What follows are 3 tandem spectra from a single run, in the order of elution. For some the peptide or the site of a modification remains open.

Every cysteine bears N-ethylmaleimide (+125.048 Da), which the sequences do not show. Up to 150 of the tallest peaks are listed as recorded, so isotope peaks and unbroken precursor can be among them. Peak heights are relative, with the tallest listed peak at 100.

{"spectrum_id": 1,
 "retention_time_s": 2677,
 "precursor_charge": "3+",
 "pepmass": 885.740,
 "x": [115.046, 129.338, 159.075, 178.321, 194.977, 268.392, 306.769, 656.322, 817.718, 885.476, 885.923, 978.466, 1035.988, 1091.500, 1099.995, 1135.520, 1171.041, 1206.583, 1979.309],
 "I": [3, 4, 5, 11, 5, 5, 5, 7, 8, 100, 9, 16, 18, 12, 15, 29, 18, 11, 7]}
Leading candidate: DAQAAQN(+0.98)GQAEGAHVGPTVQMGEPYK [60%]
Precursor neutral mass: 2654.198 Da
Annotated peaks:
* 1206.58 = y11
* 978.47 = y19^2+
* 1035.99 = y20^2+ +N(+0.98)
* 1100.00 = y21^2+ +Q
* 1135.52 = y22^2+ +A
* 1171.04 = y23^2+ +A
* 1091.50 = y21-NH3^2+
* 159.08 = a2

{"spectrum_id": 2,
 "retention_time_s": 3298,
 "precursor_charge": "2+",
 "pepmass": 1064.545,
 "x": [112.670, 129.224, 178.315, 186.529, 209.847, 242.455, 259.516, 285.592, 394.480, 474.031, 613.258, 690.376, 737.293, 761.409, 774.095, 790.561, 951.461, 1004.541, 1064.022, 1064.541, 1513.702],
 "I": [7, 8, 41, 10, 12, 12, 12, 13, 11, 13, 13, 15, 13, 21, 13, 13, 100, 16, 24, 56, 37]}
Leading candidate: ILPAAN(+0.98)GSNGEVSGVATQLSNK [35%]; or ILPAANGSN(+0.98)GEVSGVATQLSNK [25%]
Precursor neutral mass: 2127.075 Da
Annotated peaks under the best match:
* 690.38 = y6
* 761.41 = y7 +A
* 1004.54 = y10 +SGV
* 951.46 = y20^2+
* 1064.54 = p^2+

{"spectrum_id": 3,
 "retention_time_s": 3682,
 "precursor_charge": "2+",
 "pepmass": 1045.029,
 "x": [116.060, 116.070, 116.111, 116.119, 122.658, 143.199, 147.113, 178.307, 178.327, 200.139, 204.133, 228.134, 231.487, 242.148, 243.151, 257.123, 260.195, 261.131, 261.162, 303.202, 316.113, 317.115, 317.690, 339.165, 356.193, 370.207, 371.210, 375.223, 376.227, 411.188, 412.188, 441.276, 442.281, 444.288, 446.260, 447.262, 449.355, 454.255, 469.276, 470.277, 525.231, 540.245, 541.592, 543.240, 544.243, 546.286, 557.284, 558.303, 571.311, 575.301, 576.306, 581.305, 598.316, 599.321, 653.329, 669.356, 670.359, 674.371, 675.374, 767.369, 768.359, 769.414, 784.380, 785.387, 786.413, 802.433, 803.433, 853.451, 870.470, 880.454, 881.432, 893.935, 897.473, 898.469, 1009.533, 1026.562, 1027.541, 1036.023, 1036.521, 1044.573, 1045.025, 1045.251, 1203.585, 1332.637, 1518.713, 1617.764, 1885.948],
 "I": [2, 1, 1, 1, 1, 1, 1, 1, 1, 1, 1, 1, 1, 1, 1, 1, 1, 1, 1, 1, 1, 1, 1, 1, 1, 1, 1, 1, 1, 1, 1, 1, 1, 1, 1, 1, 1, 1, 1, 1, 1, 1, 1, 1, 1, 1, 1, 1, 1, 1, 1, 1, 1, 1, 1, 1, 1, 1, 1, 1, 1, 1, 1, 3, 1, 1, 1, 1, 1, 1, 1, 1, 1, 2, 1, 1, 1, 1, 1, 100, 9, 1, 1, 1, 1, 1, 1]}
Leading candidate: VGTTIVWEGERDTVNEVGK [85%]
Modifications: none
Cleavages seen: 8 of 18
Precursor neutral mass: 2088.043 Da
Annotated peaks:
* 147.11 = y1 +K
* 204.13 = y2 +G
* 303.20 = y3 +V
* 546.29 = y5 +NE
* 1203.59 = y11
* 1332.64 = y12 +E
* 1518.71 = y13 +W
* 1617.76 = y14 +V
* 893.94 = b16^2+
* 1885.95 = b17 +V
* 1036.02 = p-H2O^2+
* 1045.03 = p^2+
* 1036.52 = p-H2O^2+ isotope

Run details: Species in the dataset: Yarrowia lipolytica and Rhodotorula toruloides. Recorded for this sample: strain: IFO0880; material: cells; method: label-free data-dependent acquisition, Orbitrap Fusion Lumos. Digested with trypsin. Fragmentation was carried out by HCD.